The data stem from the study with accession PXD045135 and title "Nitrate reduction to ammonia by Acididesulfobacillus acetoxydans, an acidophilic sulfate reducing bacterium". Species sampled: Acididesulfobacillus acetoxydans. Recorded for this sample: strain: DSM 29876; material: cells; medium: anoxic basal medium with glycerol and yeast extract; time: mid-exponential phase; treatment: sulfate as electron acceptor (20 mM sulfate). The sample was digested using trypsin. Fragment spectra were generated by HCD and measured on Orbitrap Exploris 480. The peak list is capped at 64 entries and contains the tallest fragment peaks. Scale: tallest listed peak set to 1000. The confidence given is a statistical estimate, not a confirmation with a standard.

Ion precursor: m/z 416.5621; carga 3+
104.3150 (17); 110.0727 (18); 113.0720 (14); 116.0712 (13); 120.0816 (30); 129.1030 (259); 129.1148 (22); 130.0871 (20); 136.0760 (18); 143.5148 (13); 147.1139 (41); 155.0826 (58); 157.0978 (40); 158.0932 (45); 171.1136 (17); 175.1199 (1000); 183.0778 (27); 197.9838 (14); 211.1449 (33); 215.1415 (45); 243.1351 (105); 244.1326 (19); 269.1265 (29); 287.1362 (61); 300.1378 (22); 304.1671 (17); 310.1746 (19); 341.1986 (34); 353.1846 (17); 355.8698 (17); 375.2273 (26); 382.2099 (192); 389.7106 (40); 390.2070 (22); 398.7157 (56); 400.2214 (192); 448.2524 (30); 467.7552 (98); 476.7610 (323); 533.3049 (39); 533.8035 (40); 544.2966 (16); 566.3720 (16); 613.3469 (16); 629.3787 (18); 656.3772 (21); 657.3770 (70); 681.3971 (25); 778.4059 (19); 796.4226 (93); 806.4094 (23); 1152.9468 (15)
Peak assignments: y1-H2O at 129.10; y1-NH3 at 130.09; immonium Y at 136.08; y1 at 147.11; a2 at 155.08; b2 at 183.08; y2 at 310.17; y5++ at 341.20; b4 at 353.18; y9+++ at 355.87; y6-H2O++ at 389.71; y6-NH3++ at 390.21; y6++ at 398.72; y7++ at 448.25; y8-H2O++ at 467.76; y8++ at 476.76; y9++ at 533.30; y9++ isotope at 533.80; y4 at 566.37; y5 at 681.40; y6 at 796.42
Assignment: (pyro)-QALGVDDKKYK (99%)
Molecular formula: C56H90N14O18; Monoisotopic mass: 1246.6558 Da; Precursor mass error: +7.0 ppm; Bond coverage: 8 of 10; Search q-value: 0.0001; Species: Acididesulfobacillus acetoxydans; Order not shown by the fragments: Q1-A2